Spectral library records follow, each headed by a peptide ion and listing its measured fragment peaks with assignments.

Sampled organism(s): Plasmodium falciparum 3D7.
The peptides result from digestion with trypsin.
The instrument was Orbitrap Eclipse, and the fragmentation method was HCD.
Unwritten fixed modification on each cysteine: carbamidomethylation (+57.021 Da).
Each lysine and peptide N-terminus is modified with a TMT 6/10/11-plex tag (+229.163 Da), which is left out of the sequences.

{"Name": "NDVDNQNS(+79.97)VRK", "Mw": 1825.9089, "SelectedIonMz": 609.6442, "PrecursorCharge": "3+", "data": [[110.071, 12], [173.149, 6], [181.582, 7], [186.153, 5], [202.082, 5, "internal-DN-CO"], [230.077, 4, "internal-DN"], [230.170, 81, "intact tag"], [247.197, 4], [257.171, 14], [266.692, 4, "y2++"], [313.244, 5], [316.226, 12, "y3++"], [330.270, 3], [344.213, 9, "b1"], [350.737, 4, "y4-H3PO4++"], [376.276, 60, "y1"], [386.260, 3], [399.245, 5], [407.759, 4, "y5-H3PO4++"], [459.240, 40, "b2"], [472.308, 6], [513.335, 29], [515.349, 11, "y2-NH3"], [520.296, 6], [528.809, 32, "y7-H3PO4++"], [537.815, 7], [558.309, 13, "b3"], [560.333, 11], [560.357, 7], [560.835, 17], [569.339, 11], [569.841, 13], [570.980, 11], [576.985, 100, "p-H3PO4+++"], [582.988, 28], [586.323, 4, "y8-H3PO4++"], [635.858, 14, "y9-H3PO4++"], [673.336, 42, "b4"], [683.440, 4], [686.345, 17], [699.354, 4], [741.878, 4], [743.389, 3], [750.392, 5], [769.370, 5, "b5-H2O"], [777.899, 4], [778.407, 5], [778.904, 10], [785.911, 4], [786.409, 12], [787.377, 5, "b5"], [787.416, 26], [787.916, 36], [796.422, 7], [796.921, 8], [797.484, 10], [804.404, 4], [901.496, 5], [902.494, 5], [915.437, 7, "b6"], [1029.481, 4, "b7"], [1098.501, 4, "b8-H3PO4"], [1418.710, 8], [1420.703, 6]]}
Probability: 99%

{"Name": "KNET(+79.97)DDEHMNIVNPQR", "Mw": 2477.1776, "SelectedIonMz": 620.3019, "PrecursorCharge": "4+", "data": [[110.071, 100, "Imm-H"], [136.076, 6], [173.149, 4], [175.119, 17, "y1"], [181.579, 17], [188.159, 5], [200.139, 5], [221.103, 8], [225.098, 5], [226.118, 8, "internal-PQ"], [230.170, 56, "intact tag"], [246.090, 7, "internal-MN"], [248.181, 7], [249.098, 8, "internal-EH-H2O"], [252.109, 11], [267.109, 8, "internal-EH"], [288.203, 10], [339.141, 5], [351.239, 5, "b2++"], [376.276, 25], [383.204, 20, "y3-NH3"], [400.230, 19, "y3"], [415.760, 5, "b3++"], [432.229, 19], [457.279, 10, "b4-H3PO4++"], [461.242, 13], [470.574, 10], [476.577, 4], [493.901, 8], [497.246, 11, "y4-NH3"], [503.233, 5, "b8+++"], [514.273, 21, "y4"], [514.792, 14, "b5-H3PO4++"], [523.798, 6], [552.268, 11], [554.664, 5], [560.288, 8], [560.667, 7], [563.301, 6], [572.306, 58, "b6-H3PO4++"], [581.311, 27], [584.304, 8], [584.927, 4, "b10+++"], [587.682, 6], [613.341, 35, "y5"], [622.829, 18], [631.834, 6], [636.325, 5], [636.827, 54, "b7-H3PO4++"], [645.832, 17], [674.331, 13], [685.815, 18, "b7++"], [691.359, 11], [705.356, 11, "b8-H3PO4++"], [726.426, 18, "y6"], [760.379, 6], [788.373, 28], [840.468, 37, "y7"], [851.439, 5], [873.460, 5], [901.456, 7], [970.477, 10], [971.508, 22, "y8"], [988.488, 17]]}
Probability: 99%